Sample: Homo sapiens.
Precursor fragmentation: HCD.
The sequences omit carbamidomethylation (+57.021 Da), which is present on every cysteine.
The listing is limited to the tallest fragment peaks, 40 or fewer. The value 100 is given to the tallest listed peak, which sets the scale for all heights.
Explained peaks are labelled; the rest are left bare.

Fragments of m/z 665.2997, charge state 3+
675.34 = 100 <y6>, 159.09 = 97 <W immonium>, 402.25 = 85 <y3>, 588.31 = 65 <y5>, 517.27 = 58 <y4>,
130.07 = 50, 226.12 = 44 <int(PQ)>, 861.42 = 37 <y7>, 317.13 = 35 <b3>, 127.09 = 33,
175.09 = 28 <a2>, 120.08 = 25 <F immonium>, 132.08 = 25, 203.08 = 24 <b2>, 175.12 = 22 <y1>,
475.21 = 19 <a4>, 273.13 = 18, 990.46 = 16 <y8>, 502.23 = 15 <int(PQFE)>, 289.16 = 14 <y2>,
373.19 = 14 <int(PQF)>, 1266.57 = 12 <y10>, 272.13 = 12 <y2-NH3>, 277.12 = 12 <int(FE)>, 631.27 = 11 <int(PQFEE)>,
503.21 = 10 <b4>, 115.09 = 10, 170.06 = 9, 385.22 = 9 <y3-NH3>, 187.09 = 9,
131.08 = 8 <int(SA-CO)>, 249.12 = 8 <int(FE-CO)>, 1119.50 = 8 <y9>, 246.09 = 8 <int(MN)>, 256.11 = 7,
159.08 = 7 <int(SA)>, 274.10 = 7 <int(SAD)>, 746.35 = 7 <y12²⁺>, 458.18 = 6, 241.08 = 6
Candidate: AMNWPQFEEWSADLNR, 0.99
Modified residues: none | Elemental formula: C89H124N24O27S | Bond coverage: 13 of 15 | Organism: Homo sapiens | Neutral mass: 1992.877 Da | Stretches of unproven order: A1-M2, P5-Q6